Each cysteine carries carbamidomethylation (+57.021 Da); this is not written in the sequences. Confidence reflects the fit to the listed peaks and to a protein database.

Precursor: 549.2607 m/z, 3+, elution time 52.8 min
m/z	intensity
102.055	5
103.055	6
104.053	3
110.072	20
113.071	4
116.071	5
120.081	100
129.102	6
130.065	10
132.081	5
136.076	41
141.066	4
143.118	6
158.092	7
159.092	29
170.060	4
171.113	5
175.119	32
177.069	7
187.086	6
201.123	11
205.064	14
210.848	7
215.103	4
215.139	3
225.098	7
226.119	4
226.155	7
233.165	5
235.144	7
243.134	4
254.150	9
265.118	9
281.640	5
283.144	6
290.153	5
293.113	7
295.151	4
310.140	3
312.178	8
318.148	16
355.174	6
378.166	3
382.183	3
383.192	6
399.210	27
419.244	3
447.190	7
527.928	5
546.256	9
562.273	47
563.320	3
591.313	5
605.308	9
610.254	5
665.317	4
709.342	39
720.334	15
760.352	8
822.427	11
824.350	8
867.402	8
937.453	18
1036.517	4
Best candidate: M(ox)GLEYVDIFYSHR
Posterior probability: 99%
Other candidates: none
Mods: oxidation on M1
Formula: C75H108N18O22S
Share of listed intensity explained: 76%
Bond coverage: 11 of 12
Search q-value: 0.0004
Organism: Escherichia coli
Measured neutral mass: 1644.760 Da
Residues whose order the peaks leave open: M1-G2
Matched peaks:
102.055 imm(E)
104.053 imm(M)
110.072 imm(H)
120.081 imm(F)
136.076 imm(Y)
141.066 b2-64
143.118 GL-28 internal
158.092 y1-17
171.113 GL internal
175.119 y1
177.069 a2
205.064 b2
215.103 VD internal
215.139 LE-28 internal
225.098 SH internal
243.134 LE internal
254.150 b3-64
265.118 EY-28 internal
281.640 y4^2
290.153 a3
293.113 EY internal
295.151 y2-17
312.178 y2
318.148 b3
355.174 y5^2
378.166 YVD internal
382.183 y3-17
383.192 b4-64
399.210 y3
447.190 b4
527.928 p-64^3
546.256 b5-64
562.273 y4
610.254 b5
709.342 y5
760.352 b7-64
822.427 y6
824.350 b7
937.453 y7
1036.517 y8

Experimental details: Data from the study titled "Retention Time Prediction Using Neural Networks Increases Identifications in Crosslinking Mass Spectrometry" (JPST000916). This sample is of Escherichia coli origin. Sample details: strain: K-12 BW25113; material: cell lysate (soluble high molecular weight proteome); treatment: crosslinked with disuccinimidyl suberate; extract: SEC fractions pooled, SCX and hSAX fractionation; fraction: SCX 18, hSAX 10. Cleaved with trypsin. Recorded on Q Exactive.